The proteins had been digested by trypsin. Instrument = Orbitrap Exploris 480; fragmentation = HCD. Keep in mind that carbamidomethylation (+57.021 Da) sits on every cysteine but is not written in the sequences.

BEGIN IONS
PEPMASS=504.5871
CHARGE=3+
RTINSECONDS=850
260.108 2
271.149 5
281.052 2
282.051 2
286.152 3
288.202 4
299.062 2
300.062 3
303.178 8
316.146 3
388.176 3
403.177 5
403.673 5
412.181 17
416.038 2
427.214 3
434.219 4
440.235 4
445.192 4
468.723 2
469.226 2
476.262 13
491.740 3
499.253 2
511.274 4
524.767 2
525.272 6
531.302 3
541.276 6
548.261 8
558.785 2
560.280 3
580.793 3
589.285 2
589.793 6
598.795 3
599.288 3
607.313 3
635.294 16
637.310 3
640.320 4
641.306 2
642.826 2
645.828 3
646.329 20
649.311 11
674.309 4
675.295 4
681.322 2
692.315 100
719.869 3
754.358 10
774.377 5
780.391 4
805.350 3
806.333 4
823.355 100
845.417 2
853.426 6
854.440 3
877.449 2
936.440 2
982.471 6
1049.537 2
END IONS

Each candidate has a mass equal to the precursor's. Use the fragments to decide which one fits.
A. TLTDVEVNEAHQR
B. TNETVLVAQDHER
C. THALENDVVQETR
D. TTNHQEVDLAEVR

A (TLTDVEVNEAHQR). The counts of b and y ions that match are 12 for A, 0 for B, 1 for C and 0 for D.

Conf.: 99%
Peaks accounted for:
- 286.152: y2-NH3
- 303.178: y2
- 427.214: y7^2
- 440.235: y3
- 491.740: y8^2
- 511.274: y4
- 541.276: y9^2
- 598.795: y10^2
- 640.320: y5
- 641.306: b6-H2O
- 649.311: y11^2
- 754.358: y6
- 853.426: y7
- 854.440: b8-H2O
- 982.471: y8
Probably mixed in: ALMGSNMQR/2 at m/z 504.24, with y3 434.219, y4 548.261, y5 635.294, y6 692.315, y7 823.355, y8 936.440